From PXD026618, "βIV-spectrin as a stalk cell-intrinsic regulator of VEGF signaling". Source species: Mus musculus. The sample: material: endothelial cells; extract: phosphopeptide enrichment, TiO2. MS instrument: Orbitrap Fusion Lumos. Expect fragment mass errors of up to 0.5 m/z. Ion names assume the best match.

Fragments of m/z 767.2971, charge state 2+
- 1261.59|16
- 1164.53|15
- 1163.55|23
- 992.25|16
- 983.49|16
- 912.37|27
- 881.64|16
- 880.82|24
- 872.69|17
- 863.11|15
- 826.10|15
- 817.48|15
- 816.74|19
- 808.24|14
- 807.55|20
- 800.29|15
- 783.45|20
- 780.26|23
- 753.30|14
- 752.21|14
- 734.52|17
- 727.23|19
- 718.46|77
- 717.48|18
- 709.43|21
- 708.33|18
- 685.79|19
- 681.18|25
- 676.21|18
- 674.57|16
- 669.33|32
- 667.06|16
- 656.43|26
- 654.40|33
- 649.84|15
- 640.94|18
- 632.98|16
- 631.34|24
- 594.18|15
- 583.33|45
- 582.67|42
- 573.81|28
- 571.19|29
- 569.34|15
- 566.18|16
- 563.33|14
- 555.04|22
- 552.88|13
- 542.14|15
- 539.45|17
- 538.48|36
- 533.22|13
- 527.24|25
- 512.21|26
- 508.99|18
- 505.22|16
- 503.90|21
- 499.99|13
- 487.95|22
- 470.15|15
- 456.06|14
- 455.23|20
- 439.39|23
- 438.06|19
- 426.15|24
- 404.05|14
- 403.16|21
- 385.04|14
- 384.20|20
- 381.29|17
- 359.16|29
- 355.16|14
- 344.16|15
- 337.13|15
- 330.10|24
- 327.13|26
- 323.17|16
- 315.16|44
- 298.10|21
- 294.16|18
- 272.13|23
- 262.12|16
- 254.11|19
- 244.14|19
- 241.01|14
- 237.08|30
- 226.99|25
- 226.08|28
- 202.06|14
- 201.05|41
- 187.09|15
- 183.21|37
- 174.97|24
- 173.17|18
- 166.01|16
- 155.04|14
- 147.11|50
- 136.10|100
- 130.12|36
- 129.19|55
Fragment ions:
147.11  y1
315.16  y3
681.18  y7
752.21  y8
173.17  b2
272.13  b3
129.19  y1-18
201.05  y2-17
298.10  y3-17
384.20  y4-98
455.23  y5-98
512.21  y6-98
583.33  y7-98
654.40  y8-98
783.45  y9-98
912.37  y10-98
983.49  y11-98
582.67  y12-98^2
155.04  b2-18
254.11  b3-18
355.16  b4-98
426.15  b5-98
244.14  a3
718.46  p-98^2
Call: GDVT(+79.97)AEEAAGAS(+79.97)PAK
Probability correct: 99%
Also possible: n/a
Modifications: phosphorylation on T4 and phosphorylation on S12; Theoretical neutral mass: 1532.5797 Da; Precursor error: -0.0 ppm; Share of listed intensity explained: 31%; Protein: MARCKS-related protein (Marcksl1, P28667); Position in protein: 11-25; Protein's organism: Mus musculus; Neutral mass: 1532.580 Da; Residues the ladder does not order: G1-D2, T4-E7, A9-S12, P13-A14